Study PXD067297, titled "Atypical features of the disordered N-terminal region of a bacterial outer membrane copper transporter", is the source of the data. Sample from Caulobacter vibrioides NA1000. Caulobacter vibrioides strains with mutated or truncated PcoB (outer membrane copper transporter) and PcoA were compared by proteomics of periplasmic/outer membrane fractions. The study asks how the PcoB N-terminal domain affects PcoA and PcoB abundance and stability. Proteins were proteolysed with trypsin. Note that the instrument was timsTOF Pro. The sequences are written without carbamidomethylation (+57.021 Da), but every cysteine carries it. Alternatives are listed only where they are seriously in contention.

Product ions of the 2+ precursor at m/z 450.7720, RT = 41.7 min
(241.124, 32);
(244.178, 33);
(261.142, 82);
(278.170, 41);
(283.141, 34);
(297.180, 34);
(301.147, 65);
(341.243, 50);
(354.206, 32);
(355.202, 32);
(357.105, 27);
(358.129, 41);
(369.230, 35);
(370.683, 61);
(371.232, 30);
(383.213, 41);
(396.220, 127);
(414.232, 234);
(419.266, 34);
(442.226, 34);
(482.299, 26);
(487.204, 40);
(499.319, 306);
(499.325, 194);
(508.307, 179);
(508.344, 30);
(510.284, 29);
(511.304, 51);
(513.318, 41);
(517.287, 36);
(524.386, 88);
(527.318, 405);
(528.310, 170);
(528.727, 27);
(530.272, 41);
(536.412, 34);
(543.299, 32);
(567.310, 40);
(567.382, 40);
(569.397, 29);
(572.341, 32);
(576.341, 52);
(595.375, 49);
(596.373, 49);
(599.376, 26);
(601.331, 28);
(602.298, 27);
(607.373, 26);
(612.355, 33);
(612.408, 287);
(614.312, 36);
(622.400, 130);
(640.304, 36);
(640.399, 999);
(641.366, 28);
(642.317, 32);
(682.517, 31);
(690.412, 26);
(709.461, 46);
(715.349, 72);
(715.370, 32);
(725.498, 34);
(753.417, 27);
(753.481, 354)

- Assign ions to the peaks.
  640.399 b6 | 527.318 b5 | 753.481 b7 | 499.319 a5 | 612.408 a6 | 414.232 b4 | 396.220 b4-H2O | 261.142 y2 | 301.147 b3 | 283.141 b3-H2O | 510.284 b5-NH3

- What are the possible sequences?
  KGDLLLLE
Reliability: very likely, 95%

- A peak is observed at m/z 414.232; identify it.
  m/z 414.232 corresponds to b4, i.e. the first 4 residues (KGDL), charge 1+.